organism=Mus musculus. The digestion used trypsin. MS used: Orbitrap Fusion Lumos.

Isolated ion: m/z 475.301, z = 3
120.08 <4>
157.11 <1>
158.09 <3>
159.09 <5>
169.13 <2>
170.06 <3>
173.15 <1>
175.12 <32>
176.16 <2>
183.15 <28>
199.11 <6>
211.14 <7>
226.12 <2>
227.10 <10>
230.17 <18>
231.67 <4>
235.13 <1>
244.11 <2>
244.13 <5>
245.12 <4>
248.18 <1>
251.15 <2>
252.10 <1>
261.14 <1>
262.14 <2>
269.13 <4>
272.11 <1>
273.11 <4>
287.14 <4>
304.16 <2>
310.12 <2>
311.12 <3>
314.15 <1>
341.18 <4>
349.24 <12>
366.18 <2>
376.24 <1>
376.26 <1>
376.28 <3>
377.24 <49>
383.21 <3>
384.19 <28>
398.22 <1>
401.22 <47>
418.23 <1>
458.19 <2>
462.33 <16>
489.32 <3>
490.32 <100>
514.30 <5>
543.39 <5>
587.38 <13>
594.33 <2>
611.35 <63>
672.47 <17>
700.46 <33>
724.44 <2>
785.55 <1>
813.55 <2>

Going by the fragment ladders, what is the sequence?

Precursor (3+) at m/z 475.301: neutral mass 1422.881 Da.

We read the y series from the C-terminus, starting from water plus a proton (19.018):
y1 175.12: +156.10 = R
y2 304.16: +129.04 = E
y3 401.22: +97.06 = P
y4 514.30: +113.08 = L/I
y5 611.35: +97.05 = P
y6 724.44: +113.09 = L/I
MH+ minus the last y ion: 699.45 = a gap (residues unknown)

The b-ion series, read from the N-terminus, with a start of 1.007 (one proton):
b1 377.24: +376.23 = F with the terminal +229.16
b2 490.32: +113.08 = L/I
b3 587.38: +97.06 = P
b4 700.46: +113.08 = L/I
b5 813.55: +113.09 = L/I

[TMT6plex]-FIPLIPIPER matches; calculated mass 1422.880 Da. The mass differences alone cannot distinguish L from I.

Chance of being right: 0.99
Identified fragments: {"175.12": "y1", "304.16": "y2", "401.22": "y3", "514.30": "y4", "611.35": "y5", "724.44": "y6", "377.24": "b1", "490.32": "b2", "587.38": "b3", "700.46": "b4", "813.55": "b5", "157.11": "y1-H2O", "158.09": "y1-NH3", "287.14": "y2-NH3", "383.21": "y3-H2O", "384.19": "y3-NH3", "594.33": "y5-NH3", "349.24": "a1", "462.33": "a2", "672.47": "a4", "785.55": "a5", "183.15": "internal IP-CO", "199.11": "internal PE-CO", "211.14": "internal IP", "227.10": "internal PE", "120.08": "Imm-F", "230.17": "intact tag"}